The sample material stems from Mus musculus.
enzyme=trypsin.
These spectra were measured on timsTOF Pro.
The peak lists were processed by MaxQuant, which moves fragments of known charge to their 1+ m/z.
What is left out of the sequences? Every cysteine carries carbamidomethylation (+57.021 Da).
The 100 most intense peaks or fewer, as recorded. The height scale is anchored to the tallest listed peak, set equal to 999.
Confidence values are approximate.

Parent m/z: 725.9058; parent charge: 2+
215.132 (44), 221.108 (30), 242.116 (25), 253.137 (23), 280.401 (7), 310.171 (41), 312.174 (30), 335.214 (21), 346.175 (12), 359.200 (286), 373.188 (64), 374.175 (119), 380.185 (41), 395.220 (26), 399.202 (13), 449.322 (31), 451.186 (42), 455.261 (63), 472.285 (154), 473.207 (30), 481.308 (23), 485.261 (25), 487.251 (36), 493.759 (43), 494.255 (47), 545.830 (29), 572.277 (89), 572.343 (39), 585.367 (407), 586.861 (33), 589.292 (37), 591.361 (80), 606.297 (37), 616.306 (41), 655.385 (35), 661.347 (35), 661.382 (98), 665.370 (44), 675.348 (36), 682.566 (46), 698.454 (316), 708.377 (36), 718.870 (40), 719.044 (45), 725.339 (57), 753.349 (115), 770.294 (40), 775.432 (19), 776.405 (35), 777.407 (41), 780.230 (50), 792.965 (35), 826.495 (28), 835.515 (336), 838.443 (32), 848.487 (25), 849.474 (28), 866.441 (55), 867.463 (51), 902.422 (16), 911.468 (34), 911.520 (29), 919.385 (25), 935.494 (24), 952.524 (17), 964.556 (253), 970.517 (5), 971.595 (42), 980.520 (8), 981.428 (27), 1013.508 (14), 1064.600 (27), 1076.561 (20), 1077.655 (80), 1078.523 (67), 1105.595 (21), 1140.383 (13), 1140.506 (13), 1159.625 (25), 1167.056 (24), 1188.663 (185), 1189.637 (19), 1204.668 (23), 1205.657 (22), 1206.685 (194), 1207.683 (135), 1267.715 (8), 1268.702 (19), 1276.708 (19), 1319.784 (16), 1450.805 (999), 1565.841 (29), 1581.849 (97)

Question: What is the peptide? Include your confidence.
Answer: MLELEHLILPSR, probability 0.99

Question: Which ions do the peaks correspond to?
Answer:
1450.805	prec
585.367	y5
835.515	y7
698.454	y6
359.200	y3
964.556	y8
1206.685	y10
1188.663	y10-H2O
472.285	y4
1207.683	y10 iso1
374.175	b3
753.349	b6
1077.655	y9
455.261	y4-NH3
866.441	b7
616.306	b5
487.251	b4
838.443	a7
485.261	LELE internal
1276.708	b11
1189.637	y10-NH3
1319.784	y11
346.175	a3

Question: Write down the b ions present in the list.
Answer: b3, b4, b5, b6, b7 and b11.

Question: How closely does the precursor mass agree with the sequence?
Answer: Error -3.0 ppm vs. calculated m/z 725.9080.